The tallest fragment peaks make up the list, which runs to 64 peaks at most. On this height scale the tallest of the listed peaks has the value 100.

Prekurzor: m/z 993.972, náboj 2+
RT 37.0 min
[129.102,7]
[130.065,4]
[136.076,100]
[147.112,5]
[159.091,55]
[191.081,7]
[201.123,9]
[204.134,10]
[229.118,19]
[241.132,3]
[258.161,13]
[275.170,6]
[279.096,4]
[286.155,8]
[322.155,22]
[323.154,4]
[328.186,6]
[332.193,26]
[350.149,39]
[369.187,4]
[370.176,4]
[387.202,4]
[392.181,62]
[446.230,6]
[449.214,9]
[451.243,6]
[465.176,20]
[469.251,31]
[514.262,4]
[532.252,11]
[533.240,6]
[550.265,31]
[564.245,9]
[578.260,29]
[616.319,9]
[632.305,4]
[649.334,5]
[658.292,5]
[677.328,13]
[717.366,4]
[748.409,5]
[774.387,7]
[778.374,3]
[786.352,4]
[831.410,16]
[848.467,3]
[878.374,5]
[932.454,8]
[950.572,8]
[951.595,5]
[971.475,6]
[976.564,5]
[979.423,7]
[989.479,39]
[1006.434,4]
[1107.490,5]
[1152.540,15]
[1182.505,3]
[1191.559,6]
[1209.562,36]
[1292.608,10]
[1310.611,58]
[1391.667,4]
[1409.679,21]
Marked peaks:
y1 +K	147.112
y2 +G	204.134
y3 +A	275.170
y4 +G	332.193
y5 +H	469.251
y6 +F	616.319
y7 +T	717.366
y8 +G	774.387
y9 +G	831.410
y10 +T	932.454
y11 +G	989.479
y12 +Y	1152.540
y13 +G	1209.562
y14 +T	1310.611
y15 +V	1409.679
b2 +LD	229.118
b3 +Y	392.181
b4 +W	578.260
b5 +V	677.328
b6 +T	778.374
y1-H2O	129.102
y11-H2O	971.475
y13-H2O	1191.559
y14-H2O	1292.608
y15-H2O	1391.667
a2	201.123
a4	550.265
a5	649.334
internal WV-CO	258.161
internal DY	279.096
internal WV	286.155
internal YW-CO	322.155
internal YW	350.149
internal WVT	387.202
internal YWV	449.214
internal DYW	465.176
internal DYWV	564.245
imm. Y	136.076
imm. W	159.091
Proposed sequence: LDYWVTGYGTGGTFHGAGK [very strong, 99%]
Modifications: none
Formula: C92H127N23O27
Intensity explained: 86%
Bonds covered: 17 of 18
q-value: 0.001
From protein: Tryptophan synthase beta chain-like PALP domain-containing protein (PCOR1329_LOCUS23661, A0ABN9RTS0)
Residues: 102-120
Measured neutral mass: 1985.929 Da
Stretches of unproven order: L1-D2

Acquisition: This sample is of Prorocentrum donghaiense origin. Sample details: material: cells (field phytoplankton); setting: coastal sea, dinoflagellate bloom area; extract: tryptic peptides, high-pH reversed-phase fraction. The proteins underwent trypsin digestion. MS/MS on Q Exactive HF, fragmentation by HCD.